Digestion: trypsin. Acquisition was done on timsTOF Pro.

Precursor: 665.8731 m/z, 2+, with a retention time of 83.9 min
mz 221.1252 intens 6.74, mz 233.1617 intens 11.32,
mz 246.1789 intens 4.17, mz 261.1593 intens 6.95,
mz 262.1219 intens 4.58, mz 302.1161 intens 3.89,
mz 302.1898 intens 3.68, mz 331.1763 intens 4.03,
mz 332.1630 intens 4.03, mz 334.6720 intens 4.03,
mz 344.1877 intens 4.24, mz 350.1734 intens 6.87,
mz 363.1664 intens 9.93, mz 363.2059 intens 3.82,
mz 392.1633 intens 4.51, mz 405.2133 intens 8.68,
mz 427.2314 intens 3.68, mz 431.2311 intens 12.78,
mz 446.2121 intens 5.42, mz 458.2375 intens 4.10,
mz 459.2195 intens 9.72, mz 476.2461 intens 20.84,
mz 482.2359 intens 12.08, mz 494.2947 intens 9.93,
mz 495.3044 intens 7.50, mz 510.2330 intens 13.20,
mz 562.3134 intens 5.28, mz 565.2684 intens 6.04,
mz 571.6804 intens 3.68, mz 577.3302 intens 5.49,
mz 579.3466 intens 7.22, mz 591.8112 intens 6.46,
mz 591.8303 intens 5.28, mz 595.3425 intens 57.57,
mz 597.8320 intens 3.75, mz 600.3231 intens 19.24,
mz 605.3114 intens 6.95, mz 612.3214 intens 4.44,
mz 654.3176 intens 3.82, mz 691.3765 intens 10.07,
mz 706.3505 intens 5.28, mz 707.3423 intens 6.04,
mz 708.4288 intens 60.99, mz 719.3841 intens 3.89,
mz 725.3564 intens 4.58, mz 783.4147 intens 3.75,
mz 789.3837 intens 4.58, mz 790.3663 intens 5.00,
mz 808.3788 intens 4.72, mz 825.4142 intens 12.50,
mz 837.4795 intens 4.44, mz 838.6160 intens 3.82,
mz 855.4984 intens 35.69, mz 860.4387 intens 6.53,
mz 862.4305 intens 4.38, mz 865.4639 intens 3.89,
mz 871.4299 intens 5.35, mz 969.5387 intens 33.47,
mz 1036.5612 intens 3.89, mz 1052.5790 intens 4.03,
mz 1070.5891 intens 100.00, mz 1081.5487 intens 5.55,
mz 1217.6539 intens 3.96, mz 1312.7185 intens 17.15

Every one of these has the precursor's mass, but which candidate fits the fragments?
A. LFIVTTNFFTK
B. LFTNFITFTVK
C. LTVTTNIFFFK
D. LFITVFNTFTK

The answer is B, LFTNFITFTVK.

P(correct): 99%
Marked peaks: 246.1789 y2; 494.2947 y4; 595.3425 y5; 708.4288 y6; 855.4984 y7; 969.5387 y8; 1070.5891 y9; 1217.6539 y10; 261.1593 b2; 476.2461 b4; 577.3302 y5-H2O; 837.4795 y7-H2O; 1052.5790 y9-H2O; 600.3231 y10-H2O++; 458.2375 b4-H2O; 459.2195 b4-NH3; 605.3114 b5-H2O; 719.3841 b6-NH3; 233.1617 a2; 350.1734 int(TFT); 363.1664 int(FTN); 510.2330 int(FTNF)